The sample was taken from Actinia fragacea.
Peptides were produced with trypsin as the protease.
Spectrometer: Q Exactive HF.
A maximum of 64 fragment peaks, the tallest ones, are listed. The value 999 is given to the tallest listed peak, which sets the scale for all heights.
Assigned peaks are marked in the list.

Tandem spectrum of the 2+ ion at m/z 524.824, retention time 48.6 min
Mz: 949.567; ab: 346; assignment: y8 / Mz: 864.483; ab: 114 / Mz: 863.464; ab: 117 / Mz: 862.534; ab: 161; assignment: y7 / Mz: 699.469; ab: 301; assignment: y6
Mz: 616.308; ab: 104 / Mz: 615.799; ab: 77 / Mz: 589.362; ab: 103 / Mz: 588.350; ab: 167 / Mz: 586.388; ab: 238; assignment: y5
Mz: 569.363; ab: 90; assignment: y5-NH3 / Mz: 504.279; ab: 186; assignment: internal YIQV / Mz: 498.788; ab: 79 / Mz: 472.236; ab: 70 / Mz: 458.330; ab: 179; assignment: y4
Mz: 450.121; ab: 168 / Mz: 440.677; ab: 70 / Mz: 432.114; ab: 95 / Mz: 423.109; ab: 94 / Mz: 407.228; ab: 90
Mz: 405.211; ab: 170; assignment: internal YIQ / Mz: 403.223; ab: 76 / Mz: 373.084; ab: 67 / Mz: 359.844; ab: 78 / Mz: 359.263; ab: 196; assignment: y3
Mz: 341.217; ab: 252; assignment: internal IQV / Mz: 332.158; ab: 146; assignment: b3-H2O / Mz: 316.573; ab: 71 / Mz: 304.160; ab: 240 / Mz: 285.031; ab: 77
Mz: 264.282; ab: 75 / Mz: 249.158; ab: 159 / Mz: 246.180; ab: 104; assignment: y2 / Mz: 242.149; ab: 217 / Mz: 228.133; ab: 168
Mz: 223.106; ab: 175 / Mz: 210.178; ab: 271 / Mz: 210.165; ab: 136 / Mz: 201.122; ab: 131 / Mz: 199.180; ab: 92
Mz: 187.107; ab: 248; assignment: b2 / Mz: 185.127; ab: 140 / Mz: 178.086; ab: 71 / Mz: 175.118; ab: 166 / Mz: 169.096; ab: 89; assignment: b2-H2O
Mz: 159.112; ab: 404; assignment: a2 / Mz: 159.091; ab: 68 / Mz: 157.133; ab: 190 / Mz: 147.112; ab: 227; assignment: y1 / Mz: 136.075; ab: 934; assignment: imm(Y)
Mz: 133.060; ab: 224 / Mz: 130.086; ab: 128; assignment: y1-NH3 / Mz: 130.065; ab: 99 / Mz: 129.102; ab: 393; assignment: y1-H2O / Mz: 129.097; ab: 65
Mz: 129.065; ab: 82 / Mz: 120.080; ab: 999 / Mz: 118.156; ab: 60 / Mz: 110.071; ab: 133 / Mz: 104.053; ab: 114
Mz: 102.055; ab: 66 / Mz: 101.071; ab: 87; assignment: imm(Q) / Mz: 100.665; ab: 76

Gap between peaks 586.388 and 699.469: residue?
A residue mass of 113.084, that of leucine or isoleucine (L/I), matches the observed gap of 113.081.

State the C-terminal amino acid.
The residue is lysine (K).

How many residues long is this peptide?
Residue count: 9.

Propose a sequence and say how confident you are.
{"VSYIQVIVK": "99%"}

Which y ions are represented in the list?
y1, y2, y3, y4, y5, y6, y7 and y8.

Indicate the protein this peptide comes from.
protein-tyrosine-phosphatase (LOC116287967, A0A6P8H512, Actinia tenebrosa), residues 652 to 660.

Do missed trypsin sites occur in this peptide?
Missed sites: 0.